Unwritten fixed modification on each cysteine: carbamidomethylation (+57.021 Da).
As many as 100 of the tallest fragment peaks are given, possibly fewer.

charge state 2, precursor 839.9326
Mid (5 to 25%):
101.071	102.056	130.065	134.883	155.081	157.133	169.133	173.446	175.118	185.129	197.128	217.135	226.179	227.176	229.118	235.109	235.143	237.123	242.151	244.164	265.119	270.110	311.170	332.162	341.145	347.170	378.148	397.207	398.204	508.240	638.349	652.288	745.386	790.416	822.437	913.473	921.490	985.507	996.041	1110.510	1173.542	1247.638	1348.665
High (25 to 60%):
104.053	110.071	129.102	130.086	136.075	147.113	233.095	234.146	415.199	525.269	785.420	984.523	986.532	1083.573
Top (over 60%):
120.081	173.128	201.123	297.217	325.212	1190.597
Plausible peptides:
1) SIMTYVAQFLQYSK	99%
PTMs: none
Monoisotopic mass: 1677.8436 Da
Intensity explained: 54%
Cleavages seen: 11 of 13
Protein match: Nesprin-2 (SYNE2, Q8WXH0)
Measured neutral mass: 1677.851 Da
Order not fixed by the main ion series: S1-I2, T4-Y5
Identified fragments: imm Q = 101.071, imm M = 104.053, imm F = 120.081, y1-H2O = 129.102, y1-NH3 = 130.086, imm Y = 136.075, y1 = 147.113, a2 = 173.128, b2 = 201.123, int(MT) = 233.095, y2 = 234.146, int(TY-CO) = 237.123, int(LQ) = 242.151, int(TY) = 265.119, b3 = 332.162, int(AQF) = 347.170, y3 = 397.207, b4-H2O = 415.199, y4-NH3 = 508.240, y4 = 525.269, y5 = 638.349, y6 = 785.420, y7 = 913.473, y8 = 984.523, y9 = 1083.573

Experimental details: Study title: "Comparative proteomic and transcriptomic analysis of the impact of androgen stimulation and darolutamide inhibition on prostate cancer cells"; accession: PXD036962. The sample material stems from Homo sapiens. Sample conditions: strain: VCaP; material: prostate cancer cell line. The protease here was trypsin. Recorded with HCD fragmentation (instrument: Q Exactive Plus).